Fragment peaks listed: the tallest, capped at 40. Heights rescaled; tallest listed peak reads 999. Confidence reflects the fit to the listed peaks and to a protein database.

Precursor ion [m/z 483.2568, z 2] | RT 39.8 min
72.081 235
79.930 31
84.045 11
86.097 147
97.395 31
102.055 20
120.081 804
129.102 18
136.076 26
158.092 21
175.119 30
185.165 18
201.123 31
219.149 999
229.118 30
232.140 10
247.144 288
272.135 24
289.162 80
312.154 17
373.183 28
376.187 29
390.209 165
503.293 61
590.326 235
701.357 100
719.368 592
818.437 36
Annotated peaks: 175.119 y1 +R, 232.140 y2 +G, 289.162 y3 +G, 390.209 y4 +T, 503.293 y5 +L, 590.326 y6 +S, 719.368 y7 +E, 818.437 y8 +V, 247.144 b2 +FV, 376.187 b3 +E, 158.092 y1-NH3, 272.135 y3-NH3, 373.183 y4-NH3, 701.357 y7-H2O, 219.149 a2, 201.123 int SL, 229.118 int VE, 72.081 Imm-V, 84.045 Imm-E-H2O, 86.097 Imm-L/I, 102.055 Imm-E, 120.081 Imm-F
Shortlist:
#1 FVESLTGGR	99%
Precursor error: +1.3 ppm
Explained intensity: 97%
Protein match: VWFA domain-containing protein (PLOB_00043972, A0ABN8PIT9)
Location: 180-188
Precursor neutral mass: 964.499 Da
Specificity: one end was not made by the enzyme
Stretches of unproven order: none

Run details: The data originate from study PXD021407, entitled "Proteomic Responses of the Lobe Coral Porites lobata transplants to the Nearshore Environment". This sample is of Porites lobata origin. Sample conditions: material: coral fragment; extract: host S9 post-mitochondrial protein fraction, tryptic digest. Cleavage enzyme: trypsin. Spectra were recorded on Q Exactive using HCD fragmentation.